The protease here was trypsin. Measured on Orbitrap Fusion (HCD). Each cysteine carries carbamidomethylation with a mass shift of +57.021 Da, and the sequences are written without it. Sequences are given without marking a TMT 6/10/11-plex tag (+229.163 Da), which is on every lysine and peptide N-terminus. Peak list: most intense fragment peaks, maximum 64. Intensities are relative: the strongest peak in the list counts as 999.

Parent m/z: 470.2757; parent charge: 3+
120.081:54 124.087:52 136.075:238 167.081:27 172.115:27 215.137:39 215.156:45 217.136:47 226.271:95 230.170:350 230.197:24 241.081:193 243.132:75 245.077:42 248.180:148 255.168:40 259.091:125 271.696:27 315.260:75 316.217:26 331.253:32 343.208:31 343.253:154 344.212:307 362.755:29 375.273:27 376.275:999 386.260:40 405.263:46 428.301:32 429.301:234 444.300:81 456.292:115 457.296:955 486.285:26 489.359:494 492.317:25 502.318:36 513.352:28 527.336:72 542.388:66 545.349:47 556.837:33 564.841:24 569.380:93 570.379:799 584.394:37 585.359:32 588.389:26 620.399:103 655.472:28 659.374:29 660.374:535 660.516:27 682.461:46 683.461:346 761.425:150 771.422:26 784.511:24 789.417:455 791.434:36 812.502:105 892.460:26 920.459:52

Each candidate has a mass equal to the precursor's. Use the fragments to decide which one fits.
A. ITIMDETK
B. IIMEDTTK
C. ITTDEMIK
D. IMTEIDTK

Choice C, ITTDEMIK. Ion types: b and y; matched: 3 for A, 2 for B, 9 for C and 2 for D.

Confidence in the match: near certain
Explained peaks: 230.170: whole tag; 315.260: a1; 343.253: b1; 376.275: y1; 444.300: b2; 489.359: y2; 527.336: b3-H2O; 545.349: b3; 620.399: y3; 660.374: b4; 761.425: a5; 789.417: b5; 892.460: a6; 920.459: b6